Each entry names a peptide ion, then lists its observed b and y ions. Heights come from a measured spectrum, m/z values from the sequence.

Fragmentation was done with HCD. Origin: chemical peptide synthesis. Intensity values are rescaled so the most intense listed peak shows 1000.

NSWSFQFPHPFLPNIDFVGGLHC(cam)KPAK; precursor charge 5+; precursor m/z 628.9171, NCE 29
147.113  113 "y1"
202.082  289 "b2"
218.150  32 "y2"
304.169  11 "y8+++"
315.203  245 "y3"
356.199  14 "y10+++"
370.697  73 "y6++"
388.162  314 "b3"
405.222  54 "y11+++"
427.239  18 "y7++"
443.298  34 "y4"
455.750  81 "y8++"
475.194  85 "b4"
481.259  30 "y13+++"
484.261  898 "y9++"
533.795  718 "y10++"
551.624  174 "y15+++"
603.328  104 "y5"
607.329  823 "y11++"
664.843  1000 "y12++"
670.693  19 "y18+++"
688.315  42 "b11++"
716.379  42 "y19+++"
721.385  220 "y13++"
740.387  145 "y6"
744.857  166 "b12++"
748.730  22 "y20+++"
778.406  94 "y14++"
797.753  22 "y21+++"
826.932  48 "y15++"
840.439  39 "y22+++"
850.404  90 "b14++"
889.462  21 "y23+++"
897.389  17 "b7"
910.493  33 "y8"
918.472  27 "y24+++"
967.514  182 "y9"
1005.535  57 "y18++"
1066.583  28 "y10"
1488.706  19 "b12"

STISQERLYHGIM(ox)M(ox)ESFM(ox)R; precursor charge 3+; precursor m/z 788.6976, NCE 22
175.119  252 "y1"
189.087  250 "b2"
389.203  218 "b4"
469.223  251 "y3"
490.188  374 "y7++"
556.255  215 "y4"
575.240  338 "y9++"
608.309  1000 "b10++"
636.820  714 "b11++"
643.770  434 "y10++"
693.362  763 "b12++"
766.880  656 "b13++"
832.333  272 "y6"
904.919  377 "b15++"
979.368  428 "y7"
1031.961  854 "y16++"
1078.553  517 "b9"
1088.503  304 "y17++"
1149.474  701 "y9"
1215.612  746 "b10"

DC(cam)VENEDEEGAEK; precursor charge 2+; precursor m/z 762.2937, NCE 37
147.113  105 "y1"
276.065  1000 "b2"
276.155  152 "y2"
347.193  101 "y3"
375.133  106 "b3"
404.214  492 "y4"
504.176  40 "b4"
533.257  257 "y5"
662.299  192 "y6"
747.261  10 "b6"
777.326  246 "y7"
906.369  122 "y8"
1020.412  275 "y9"
1149.454  290 "y10"
1248.523  146 "y11"

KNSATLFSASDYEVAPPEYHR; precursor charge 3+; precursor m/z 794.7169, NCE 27
175.119  77 "y1"
243.145  19 "b2"
312.178  23 "y2"
330.177  9 "b3"
351.172  55 "y5++"
399.698  583 "y6++"
401.214  31 "b4"
425.227  8 "b8++"
435.217  68 "y7++"
475.241  38 "y3"
484.751  16 "y8++"
502.262  39 "b5"
504.261  8 "b10++"
561.775  53 "b11++"
604.284  19 "y4"
615.346  75 "b6"
630.804  15 "y10++"
643.307  44 "b12++"
701.337  184 "y5"
707.828  80 "b13++"
757.362  35 "b14++"
762.414  106 "b7"
792.881  15 "b15++"
798.389  1000 "y6"
849.446  35 "b8"
869.426  299 "y7"
920.484  46 "b9"
968.495  126 "y8"
1007.516  26 "b10"
1097.537  45 "y9"
1104.516  14 "b20++"
1122.543  109 "b11"
1285.606  25 "b12"
1414.649  40 "b13"

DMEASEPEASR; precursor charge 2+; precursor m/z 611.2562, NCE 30
175.119  48 "y1"
247.075  457 "b2"
262.151  34 "y2"
280.145  67 "y5++"
333.188  76 "y3"
376.117  360 "b3"
447.154  103 "b4"
462.231  23 "y4"
534.186  26 "b5"
559.283  1000 "y5"
663.229  6 "b6"
688.326  240 "y6"
775.358  750 "y7"
846.395  652 "y8"
975.438  440 "y9"

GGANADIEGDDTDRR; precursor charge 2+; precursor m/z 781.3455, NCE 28
175.119  186 "y1"
186.087  65 "b3"
300.130  56 "b4"
331.220  584 "y2"
371.167  84 "b5"
417.689  54 "y7++"
446.247  11 "y3"
482.210  30 "y8++"
486.194  131 "b6"
538.752  1000 "y9++"
547.295  231 "y4"
596.265  45 "y10++"
599.278  133 "b7"
631.784  53 "y11++"
662.322  214 "y5"
688.805  82 "y12++"
724.324  53 "y13++"
728.321  116 "b8"
752.835  18 "y14++"
785.342  21 "b9"
834.370  132 "y7"
900.369  92 "b10"
963.413  40 "y8"
1015.396  73 "b11"
1076.497  66 "y9"
1191.524  19 "y10"
1231.471  129 "b13"
1387.572  35 "b14"

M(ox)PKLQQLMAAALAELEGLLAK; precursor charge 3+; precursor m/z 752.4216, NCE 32
147.113  167 "y1"
218.150  226 "y2"
245.095  18 "b2"
331.234  222 "y3"
371.699  147 "b6++"
428.241  349 "b7++"
444.318  69 "y4"
493.762  327 "b8++"
501.340  372 "y5"
529.280  762 "b9++"
564.799  857 "b10++"
600.317  649 "b11++"
614.333  71 "b5"
630.382  342 "y6"
656.859  152 "b12++"
692.378  67 "b13++"
742.392  182 "b6"
743.466  356 "y7"
756.899  65 "b14++"
813.441  51 "b15++"
855.476  216 "b7"
872.509  580 "y8"
943.546  1000 "y9"
986.516  80 "b8"
1056.630  418 "y10"
1127.667  291 "y11"
1198.704  157 "y12"
1269.741  129 "y13"
1312.712  27 "b12"
1400.782  53 "y14"

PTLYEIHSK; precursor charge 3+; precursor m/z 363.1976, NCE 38
147.113  213 "y1"
186.106  146 "y3++"
199.108  396 "b2"
234.145  607 "y2"
312.192  248 "b3"
371.204  1000 "y3"
484.288  283 "y4"
613.330  227 "y5"
776.394  327 "y6"

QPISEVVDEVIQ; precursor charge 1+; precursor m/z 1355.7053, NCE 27
147.076  35 "y1"
226.119  27 "b2"
260.160  82 "y2"
339.203  108 "b3"
426.235  37 "b4"
555.277  130 "b5"
654.346  483 "b6"
702.367  59 "y6"
753.414  354 "b7"
801.435  31 "y7"
868.441  292 "b8"
997.484  715 "b9"
1096.552  1000 "b10"
1209.636  396 "b11"

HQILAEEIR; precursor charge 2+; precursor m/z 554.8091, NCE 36
175.119  199 "y1"
266.125  510 "b2"
288.203  433 "y2"
379.209  122 "b3"
417.246  119 "y3"
492.293  37 "b4"
546.288  109 "y4"
563.330  23 "b5"
617.325  258 "y5"
692.373  28 "b6"
730.409  559 "y6"
821.415  33 "b7"
843.493  1000 "y7"
971.552  621 "y8"

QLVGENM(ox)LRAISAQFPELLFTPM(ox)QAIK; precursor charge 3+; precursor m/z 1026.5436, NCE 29
147.113  132 "y1"
242.150  452 "b2"
341.218  269 "b3"
664.853  96 "b12++"
700.372  183 "b13++"
702.384  418 "y12++"
703.381  878 "y6"
764.401  467 "b14++"
775.918  182 "y13++"
804.428  631 "y7"
837.935  253 "b15++"
951.497  1000 "y8"
1007.525  136 "b18++"
1064.581  519 "y9"
1177.665  217 "y10"
1241.667  254 "b11"
1306.708  280 "y11"
1399.736  170 "b13"
1403.760  968 "y12"
1527.795  168 "b14"
1674.863  225 "b15"

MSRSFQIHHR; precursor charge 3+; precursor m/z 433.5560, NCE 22
156.593  37 "y2++"
175.119  492 "y1"
219.080  19 "b2"
225.122  494 "y3++"
281.664  164 "y4++"
305.144  18 "b5++"
312.178  529 "y2"
345.693  27 "y5++"
369.174  314 "b6++"
375.181  21 "b3"
419.228  29 "y6++"
425.716  105 "b7++"
449.237  1000 "y3"
462.744  32 "y7++"
494.245  406 "b8++"
540.794  81 "y8++"
562.321  367 "y4"
562.775  387 "b9++"
584.310  495 "y9++"
609.281  131 "b5"
690.379  25 "y5"
737.340  533 "b6"
850.424  281 "b7"
987.483  120 "b8"